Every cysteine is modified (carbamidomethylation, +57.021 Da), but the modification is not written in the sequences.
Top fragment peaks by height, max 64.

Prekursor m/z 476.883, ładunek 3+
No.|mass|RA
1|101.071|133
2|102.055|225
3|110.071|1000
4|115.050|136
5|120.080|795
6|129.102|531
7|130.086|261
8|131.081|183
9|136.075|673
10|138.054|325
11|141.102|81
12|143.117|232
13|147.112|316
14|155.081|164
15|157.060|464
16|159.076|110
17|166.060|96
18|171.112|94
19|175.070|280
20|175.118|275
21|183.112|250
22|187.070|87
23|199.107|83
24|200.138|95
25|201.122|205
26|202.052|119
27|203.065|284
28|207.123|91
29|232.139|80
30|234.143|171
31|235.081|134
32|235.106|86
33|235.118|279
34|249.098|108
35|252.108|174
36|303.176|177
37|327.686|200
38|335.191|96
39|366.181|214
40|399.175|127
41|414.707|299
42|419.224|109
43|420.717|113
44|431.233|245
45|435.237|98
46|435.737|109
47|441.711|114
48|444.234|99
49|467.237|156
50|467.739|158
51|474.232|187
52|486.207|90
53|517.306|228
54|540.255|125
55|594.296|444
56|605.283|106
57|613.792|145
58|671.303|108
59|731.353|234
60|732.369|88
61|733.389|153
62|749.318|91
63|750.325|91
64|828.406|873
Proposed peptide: SDFNHPHYQAGR
Match probability: 0.99
Could also be: none
Elemental formula: C62H85N21O19
Calculated monoisotopic mass: 1427.6331 Da
Explained intensity: 52%
Backbone bonds with an ion: 10 of 11
Observed mass: 1427.627 Da
Order not fixed by the main ion series: N4-H5
Identified fragments: imm H = 110.07 | y7 = 828.41 | imm F = 120.08 | imm Y = 136.08 | y5 = 594.30 | y7++ = 414.71 | b2 = 203.07 | a2 = 175.07 | int. HP = 235.12 | y1 = 175.12 | y4 = 431.23 | y6 = 731.35 | y6++ = 366.18 | y3 = 303.18 | int. NH = 252.11 | y10++ = 613.79 | imm Q = 101.07 | int. FNH = 399.18 | y9++ = 540.26 | y11++ = 671.30 | y10-NH3++ = 605.28 | int. HP-CO = 207.12 | y2 = 232.14

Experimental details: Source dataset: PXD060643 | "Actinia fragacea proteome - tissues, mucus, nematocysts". The specimen is from Actinia fragacea. Enzyme used for proteolysis: trypsin. Data were collected with HCD fragmentation on Q Exactive HF.